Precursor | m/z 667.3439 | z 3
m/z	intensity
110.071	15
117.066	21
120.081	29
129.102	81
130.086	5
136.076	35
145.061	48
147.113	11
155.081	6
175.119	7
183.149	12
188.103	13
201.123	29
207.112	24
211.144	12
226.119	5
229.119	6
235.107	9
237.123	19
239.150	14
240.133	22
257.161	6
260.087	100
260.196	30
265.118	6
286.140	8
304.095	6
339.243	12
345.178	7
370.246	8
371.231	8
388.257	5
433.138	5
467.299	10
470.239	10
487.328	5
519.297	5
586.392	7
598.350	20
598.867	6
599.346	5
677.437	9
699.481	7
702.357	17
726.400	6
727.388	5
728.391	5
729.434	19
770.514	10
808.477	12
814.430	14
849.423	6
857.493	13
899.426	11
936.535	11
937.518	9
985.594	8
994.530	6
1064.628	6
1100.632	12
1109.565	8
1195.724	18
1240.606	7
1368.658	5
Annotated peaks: 260.196 -> y2 +KI, 388.257 -> y3 +Q, 519.297 -> y4 +M, 729.434 -> y6 +PL, 857.493 -> y8 +GA, 985.594 -> y9 +K, 1195.724 -> y11 +PL, 814.430 -> y15^2+, 145.061 -> b2 +SG, 260.087 -> b3 +D, 1368.658 -> b14, 370.246 -> y3-H2O, 371.231 -> y3-NH3, 117.066 -> a2, 226.119 -> int. GAP, 257.161 -> int. KGA, 286.140 -> int. GDL, 304.095 -> int. GDM, 433.138 -> int. GDME, 467.299 -> int. PLKGA
Candidate peptides: {"SGDLGDMEPLKGAPLMQKI": "99%"}
PTMs: none | Molecular formula: C86H146N22O28S2 | Precursor error: -1.0 ppm | Matched intensity: 37% | Cleavages seen: 11 of 18 | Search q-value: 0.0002 | Residues whose order the peaks leave open: S1-G2, G5-E8, P9-L10, G12-A13, K18-I19

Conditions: The sample was prepared from Mus musculus. Proteolysis was carried out with trypsin. Spectra from Orbitrap Exploris 480, fragmentation method HCD.